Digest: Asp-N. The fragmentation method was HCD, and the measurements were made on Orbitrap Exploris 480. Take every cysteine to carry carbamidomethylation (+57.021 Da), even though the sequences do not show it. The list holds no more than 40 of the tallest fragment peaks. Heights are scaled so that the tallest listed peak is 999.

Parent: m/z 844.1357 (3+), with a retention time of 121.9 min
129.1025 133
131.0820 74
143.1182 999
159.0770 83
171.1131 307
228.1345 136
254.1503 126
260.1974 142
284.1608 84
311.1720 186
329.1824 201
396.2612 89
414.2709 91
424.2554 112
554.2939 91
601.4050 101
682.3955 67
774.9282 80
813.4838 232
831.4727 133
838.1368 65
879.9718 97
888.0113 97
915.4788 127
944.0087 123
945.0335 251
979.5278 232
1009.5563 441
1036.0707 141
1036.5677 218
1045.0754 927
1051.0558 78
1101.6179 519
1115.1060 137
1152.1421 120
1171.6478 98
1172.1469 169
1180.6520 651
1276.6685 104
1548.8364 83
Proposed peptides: {"GIGTLAENLLEALREHPDVNKKI": "confident"}
Mods: none
Chemical formula: C111H188N32O35
Calculated mass: 2529.3915 Da
Backbone bonds with an ion: 12 of 22
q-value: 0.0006
Order not shown by the fragments: G1-I2, E11-H16, P17-D18, V19-K21, K22-I23
Ions assigned:
a2 143.12
y18^2+ 1045.08
y21^2+ 1180.65
y19^2+ 1101.62
y17^2+ 1009.56
b2 171.11
y16^2+ 945.03
y7 813.48
y18-NH3^2+ 1036.57
b4 329.18
b4-H2O 311.17
y21-NH3^2+ 1172.15
y2 260.20
y18-H2O^2+ 1036.07
b3 228.13
y14^2+ 831.47
y20^2+ 1152.14
b5-H2O 424.26
y5 601.41
y21-H2O^2+ 1171.65
y15^2+ 888.01
PDVNK internal 554.29
GT internal 159.08
y13^2+ 774.93
GT-CO internal 131.08
p-H2O^3+ 838.14